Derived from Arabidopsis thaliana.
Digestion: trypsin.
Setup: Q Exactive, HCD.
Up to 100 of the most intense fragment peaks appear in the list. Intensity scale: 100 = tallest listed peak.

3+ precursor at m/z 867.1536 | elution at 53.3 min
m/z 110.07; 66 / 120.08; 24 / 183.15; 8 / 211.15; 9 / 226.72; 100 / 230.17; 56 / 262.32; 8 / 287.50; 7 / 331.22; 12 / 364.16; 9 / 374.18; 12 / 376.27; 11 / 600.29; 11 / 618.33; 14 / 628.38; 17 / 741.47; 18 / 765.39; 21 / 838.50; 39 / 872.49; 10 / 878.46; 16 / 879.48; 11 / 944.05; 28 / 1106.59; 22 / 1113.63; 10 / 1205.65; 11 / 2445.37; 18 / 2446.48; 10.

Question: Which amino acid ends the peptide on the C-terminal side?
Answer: Phenylalanine (F)

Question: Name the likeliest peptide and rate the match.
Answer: (tmt)-EATSFLLDVLK(tmt)PNLPEHAF (confidence 99%)

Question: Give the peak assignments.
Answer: 110.07 is Imm-H; 230.17 is whole tag; 838.50 is b11^2; 944.05 is b13^2; 120.08 is Imm-F; 1106.59 is b8; 765.39 is b5; 878.46 is b6; 618.33 is b4; 331.22 is a1; 374.18 is y3; 1205.65 is b9; 879.48 is b6 13C; 1113.63 is b16^2; 211.15 is int LP; 364.16 is int PEH; 183.15 is int LP-CO

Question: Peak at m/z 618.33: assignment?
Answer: m/z 618.33 is assigned as b4, that is, the first 4 residues (EATS), charge 1+.